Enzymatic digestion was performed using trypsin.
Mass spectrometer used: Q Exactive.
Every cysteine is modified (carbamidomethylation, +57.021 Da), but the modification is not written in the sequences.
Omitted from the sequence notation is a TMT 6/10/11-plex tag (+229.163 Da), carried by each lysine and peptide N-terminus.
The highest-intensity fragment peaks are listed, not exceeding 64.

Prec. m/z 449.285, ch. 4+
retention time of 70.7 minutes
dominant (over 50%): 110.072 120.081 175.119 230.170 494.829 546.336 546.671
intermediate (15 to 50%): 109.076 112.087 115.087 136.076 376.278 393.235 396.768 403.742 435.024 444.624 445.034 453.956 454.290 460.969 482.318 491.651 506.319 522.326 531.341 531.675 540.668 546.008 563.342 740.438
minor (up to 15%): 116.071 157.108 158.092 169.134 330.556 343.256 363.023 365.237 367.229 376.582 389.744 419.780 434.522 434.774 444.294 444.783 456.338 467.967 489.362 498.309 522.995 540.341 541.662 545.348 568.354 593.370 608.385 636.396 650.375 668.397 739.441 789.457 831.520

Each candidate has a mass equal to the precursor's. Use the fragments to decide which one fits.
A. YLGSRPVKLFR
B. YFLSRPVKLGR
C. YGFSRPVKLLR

Candidate A. How many b and y ions does each candidate match? 12 for A, 4 for B and 4 for C.

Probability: 99%
Matched peaks:
ion	m/z
imm(R-NH3)	112.087
imm(F)	120.081
imm(Y)	136.076
y1-H2O	157.108
y1-NH3	158.092
y1	175.119
whole tag	230.170
a1	365.237
b1	393.235
y4++	396.768
b5++	403.742
p-H2O++++	444.783
p-NH3++++	445.034
b8+++	453.956
b8+++ M+1	454.290
y10+++	467.967
b9+++	491.651
y6++	494.829
b2	506.319
b10+++	540.668
b3	563.342
y9-NH3++	636.396
b4	650.375
b5-NH3	789.457